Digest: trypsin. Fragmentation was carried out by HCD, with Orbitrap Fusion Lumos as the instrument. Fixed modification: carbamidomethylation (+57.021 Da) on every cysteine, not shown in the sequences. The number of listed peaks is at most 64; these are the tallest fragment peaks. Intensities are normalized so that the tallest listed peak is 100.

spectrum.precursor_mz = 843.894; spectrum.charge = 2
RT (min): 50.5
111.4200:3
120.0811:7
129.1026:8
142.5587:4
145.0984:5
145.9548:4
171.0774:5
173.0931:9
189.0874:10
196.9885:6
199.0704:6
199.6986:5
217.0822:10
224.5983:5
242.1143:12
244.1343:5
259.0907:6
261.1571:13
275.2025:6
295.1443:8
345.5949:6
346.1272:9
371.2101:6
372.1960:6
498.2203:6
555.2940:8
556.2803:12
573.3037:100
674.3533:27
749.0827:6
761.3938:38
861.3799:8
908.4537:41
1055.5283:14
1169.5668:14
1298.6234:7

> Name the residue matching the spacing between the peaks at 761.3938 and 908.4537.
The two peaks differ by 147.0599; this matches phenylalanine (F), residue mass 147.0684.

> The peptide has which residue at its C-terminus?
Lysine (K)

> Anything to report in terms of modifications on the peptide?
The answer is no.

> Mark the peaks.
m/z 120.0811: Imm-F
m/z 129.1026: y1-H2O
m/z 145.0984: a2
m/z 171.0774: int. TS-H2O
m/z 173.0931: b2
m/z 189.0874: int. TS
m/z 217.0822: int. SE
m/z 242.1143: b3-H2O
m/z 244.1343: y2-NH3
m/z 261.1571: y2
m/z 295.1443: int. FF
m/z 346.1272: int. SEE
m/z 372.1960: y3-NH3
m/z 555.2940: y5-H2O
m/z 556.2803: y5-NH3
m/z 573.3037: y5
m/z 674.3533: y6
m/z 761.3938: y7
m/z 908.4537: y8
m/z 1055.5283: y9
m/z 1169.5668: y10
m/z 1298.6234: y11

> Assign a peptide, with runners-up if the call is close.
ATSEENFFSTPSQNK
How sure: almost certain, 99%

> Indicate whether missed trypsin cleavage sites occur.
Missed sites: 0.

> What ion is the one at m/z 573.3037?
It is y5 at m/z 573.3037: the last 5 residues (PSQNK), charge 1+.